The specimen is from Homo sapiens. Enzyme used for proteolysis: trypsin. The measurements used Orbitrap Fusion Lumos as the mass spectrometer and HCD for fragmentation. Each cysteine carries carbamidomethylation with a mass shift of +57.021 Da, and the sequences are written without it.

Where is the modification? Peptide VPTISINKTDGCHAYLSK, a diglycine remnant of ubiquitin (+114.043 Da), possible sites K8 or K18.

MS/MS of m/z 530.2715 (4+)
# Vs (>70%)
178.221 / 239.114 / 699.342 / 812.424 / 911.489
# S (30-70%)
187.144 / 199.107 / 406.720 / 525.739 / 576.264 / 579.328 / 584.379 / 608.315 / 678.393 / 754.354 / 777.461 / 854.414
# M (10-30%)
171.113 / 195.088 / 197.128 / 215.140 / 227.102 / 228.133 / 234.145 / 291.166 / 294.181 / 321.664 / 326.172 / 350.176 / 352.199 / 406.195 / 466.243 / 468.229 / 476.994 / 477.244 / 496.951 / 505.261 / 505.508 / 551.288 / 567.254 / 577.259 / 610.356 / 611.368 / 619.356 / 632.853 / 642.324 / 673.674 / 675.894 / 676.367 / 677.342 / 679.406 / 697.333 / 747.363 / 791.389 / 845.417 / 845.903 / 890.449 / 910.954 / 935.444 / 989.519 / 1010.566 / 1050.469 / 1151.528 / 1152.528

ion(s): y9^2 at 525.739, y10^2 at 576.264 and y9 at 1050.469 | fits: K8 | does not fit: K18. K8 is the modified position, so the peptide reads VPTISINK[+114.0429]TDGCHAYLSK.

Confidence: 0.99
Peak identities: y2 at 234.145, y5^2 at 291.166, y8 at 935.444, y8^2 at 468.229, y9 at 1050.469, y9^2 at 525.739, y10 at 1151.528, y10^2 at 576.264, y11^2 at 697.333, y12^2 at 754.354, y14^2 at 854.414, y15^2 at 910.954, y17^3 at 673.674, y17^4 at 505.508, b2 at 197.128, y10-H2O^2 at 567.254, y14-H2O^2 at 845.417, y14-NH3^2 at 845.903, y10 iso1 at 1152.528